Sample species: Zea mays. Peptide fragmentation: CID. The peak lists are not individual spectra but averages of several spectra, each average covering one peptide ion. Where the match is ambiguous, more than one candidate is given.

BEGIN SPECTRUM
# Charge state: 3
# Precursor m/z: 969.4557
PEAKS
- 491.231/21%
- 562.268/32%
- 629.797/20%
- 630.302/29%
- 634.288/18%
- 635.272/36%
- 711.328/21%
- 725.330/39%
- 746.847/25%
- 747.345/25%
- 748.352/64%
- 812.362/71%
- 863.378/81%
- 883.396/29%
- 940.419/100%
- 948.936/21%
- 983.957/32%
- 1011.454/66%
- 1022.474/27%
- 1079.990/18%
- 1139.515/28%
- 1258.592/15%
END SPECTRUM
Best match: ASQQGYLDPANLYAFQQAGASYAQMGR (0.99)
Molecular formula: C127H188N36O41S
Monoisotopic mass: 2905.3453 Da
Share of listed intensity explained: 79%
Backbone bonds with an ion: 13 of 26
Identified fragments:
| m/z | ion |
|---|---|
| 491.231 | y4 |
| 562.268 | y5 |
| 634.288 | y12(2+) |
| 635.272 | b6 |
| 725.330 | y6 |
| 748.352 | b7 |
| 812.362 | y7 |
| 863.378 | b8 |
| 883.396 | y8 |
| 940.419 | y9 |
| 1011.454 | y10 |
| 1022.474 | y19(2+) |
| 1079.990 | y20(2+) |
| 1139.515 | y11 |
| 1258.592 | b12 |